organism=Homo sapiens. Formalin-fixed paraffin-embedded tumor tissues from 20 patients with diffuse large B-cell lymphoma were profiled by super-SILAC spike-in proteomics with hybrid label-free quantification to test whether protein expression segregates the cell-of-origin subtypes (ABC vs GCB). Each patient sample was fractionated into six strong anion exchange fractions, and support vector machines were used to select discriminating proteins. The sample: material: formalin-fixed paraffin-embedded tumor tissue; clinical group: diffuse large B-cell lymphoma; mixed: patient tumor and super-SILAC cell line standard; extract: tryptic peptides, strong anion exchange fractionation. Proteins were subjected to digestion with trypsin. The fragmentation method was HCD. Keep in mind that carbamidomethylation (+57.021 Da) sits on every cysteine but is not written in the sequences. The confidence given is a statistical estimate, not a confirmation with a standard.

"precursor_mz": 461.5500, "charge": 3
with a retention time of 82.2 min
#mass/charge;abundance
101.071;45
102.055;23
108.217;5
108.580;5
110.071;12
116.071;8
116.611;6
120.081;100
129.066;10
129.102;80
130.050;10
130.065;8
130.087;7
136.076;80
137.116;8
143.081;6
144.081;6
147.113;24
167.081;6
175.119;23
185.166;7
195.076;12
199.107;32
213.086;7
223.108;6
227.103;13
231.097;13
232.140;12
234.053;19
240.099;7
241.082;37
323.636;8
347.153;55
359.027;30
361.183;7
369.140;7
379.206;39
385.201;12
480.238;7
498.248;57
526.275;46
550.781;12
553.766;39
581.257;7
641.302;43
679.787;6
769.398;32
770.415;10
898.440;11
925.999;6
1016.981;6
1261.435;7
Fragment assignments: y1+ +R at 175.119, y2+ +G at 232.140, y3+ +F at 379.206, y4+ +F at 526.275, y5+ +D at 641.302, y6+ +K at 769.398, y6++ at 385.201, y7+ +E at 898.440, y8++ +P at 498.248, y9-NH3++ at 553.766, b2-H2O+ at 241.082, b3-H2O+ at 369.140, a1+ at 102.055, a2+ at 231.097, internal-PE-CO at 199.107, internal-PE at 227.103, immonium Q at 101.071, immonium F at 120.081
Candidates, best first: {"EEQPEKDFFGR isolated at M+1": 0.90}
PTMs: none; Molecular formula: C61H88N16O21; Calculated mass: 1380.6310 Da; Share of listed intensity explained: 54%; Bond coverage: 8 of 10; Taxon: Homo sapiens; Order not fixed by the main ion series: E1-Q3